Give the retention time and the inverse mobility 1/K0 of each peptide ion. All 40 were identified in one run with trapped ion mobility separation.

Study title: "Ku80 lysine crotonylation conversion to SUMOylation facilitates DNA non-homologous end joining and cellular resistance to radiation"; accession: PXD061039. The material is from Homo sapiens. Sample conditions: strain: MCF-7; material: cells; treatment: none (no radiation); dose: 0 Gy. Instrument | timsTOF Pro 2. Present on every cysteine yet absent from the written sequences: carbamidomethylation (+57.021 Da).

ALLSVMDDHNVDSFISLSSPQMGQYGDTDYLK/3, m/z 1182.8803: 78.8 min, 1/K0 1.125
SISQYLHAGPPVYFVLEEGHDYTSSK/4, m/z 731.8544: 65.2 min, 1/K0 1.016
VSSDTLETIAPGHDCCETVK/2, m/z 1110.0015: 26.4 min, 1/K0 1.241
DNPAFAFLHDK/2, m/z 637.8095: 41.4 min, 1/K0 0.955
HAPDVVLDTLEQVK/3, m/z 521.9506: 47.7 min, 1/K0 0.859
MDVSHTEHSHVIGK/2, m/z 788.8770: 5.8 min, 1/K0 1.082
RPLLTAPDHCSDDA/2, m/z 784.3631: 12.4 min, 1/K0 1.055
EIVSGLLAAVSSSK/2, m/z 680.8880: 59.8 min, 1/K0 1.054
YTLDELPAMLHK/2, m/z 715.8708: 49.2 min, 1/K0 1.029
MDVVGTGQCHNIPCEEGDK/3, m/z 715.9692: 18.8 min, 1/K0 0.847
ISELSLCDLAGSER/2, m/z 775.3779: 47.7 min, 1/K0 1.041
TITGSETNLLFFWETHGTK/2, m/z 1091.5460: 69.2 min, 1/K0 1.292
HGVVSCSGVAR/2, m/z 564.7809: 3.9 min, 1/K0 0.877
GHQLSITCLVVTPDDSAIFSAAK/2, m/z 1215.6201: 69.1 min, 1/K0 1.316
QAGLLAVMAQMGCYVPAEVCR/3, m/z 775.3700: 81.2 min, 1/K0 1.048
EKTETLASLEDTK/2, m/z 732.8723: 15.8 min, 1/K0 1.020
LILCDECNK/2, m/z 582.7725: 15.2 min, 1/K0 0.905
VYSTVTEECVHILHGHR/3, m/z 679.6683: 17.7 min, 1/K0 0.936
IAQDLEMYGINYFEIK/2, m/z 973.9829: 75.1 min, 1/K0 1.187
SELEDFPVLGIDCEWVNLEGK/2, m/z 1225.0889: 83.1 min, 1/K0 1.302
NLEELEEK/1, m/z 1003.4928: 13.3 min, 1/K0 1.163
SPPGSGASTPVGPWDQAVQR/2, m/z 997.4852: 37.6 min, 1/K0 1.167
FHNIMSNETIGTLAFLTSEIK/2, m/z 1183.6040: 79.0 min, 1/K0 1.303
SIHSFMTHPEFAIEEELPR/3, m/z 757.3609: 53.9 min, 1/K0 0.934
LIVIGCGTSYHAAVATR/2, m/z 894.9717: 31.2 min, 1/K0 1.205
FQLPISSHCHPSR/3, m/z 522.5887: 16.7 min, 1/K0 0.845
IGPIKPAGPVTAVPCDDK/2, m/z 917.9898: 27.6 min, 1/K0 1.130
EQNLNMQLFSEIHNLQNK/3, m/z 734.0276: 57.9 min, 1/K0 0.992
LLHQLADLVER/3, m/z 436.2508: 40.4 min, 1/K0 0.767
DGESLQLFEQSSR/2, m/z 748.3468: 40.9 min, 1/K0 1.015
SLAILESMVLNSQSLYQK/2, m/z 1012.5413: 79.8 min, 1/K0 1.297
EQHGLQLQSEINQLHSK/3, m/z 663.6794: 25.7 min, 1/K0 0.934
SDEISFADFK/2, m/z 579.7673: 43.6 min, 1/K0 0.904
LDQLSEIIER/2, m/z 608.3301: 43.4 min, 1/K0 0.944
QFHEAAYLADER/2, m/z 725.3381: 16.1 min, 1/K0 1.014
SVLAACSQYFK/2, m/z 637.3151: 31.8 min, 1/K0 0.975
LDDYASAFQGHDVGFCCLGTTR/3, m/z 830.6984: 52.0 min, 1/K0 0.971
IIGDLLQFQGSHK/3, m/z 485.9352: 41.7 min, 1/K0 0.822
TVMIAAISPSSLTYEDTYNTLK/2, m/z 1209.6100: 69.5 min, 1/K0 1.301
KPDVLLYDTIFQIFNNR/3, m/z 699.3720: 84.0 min, 1/K0 0.881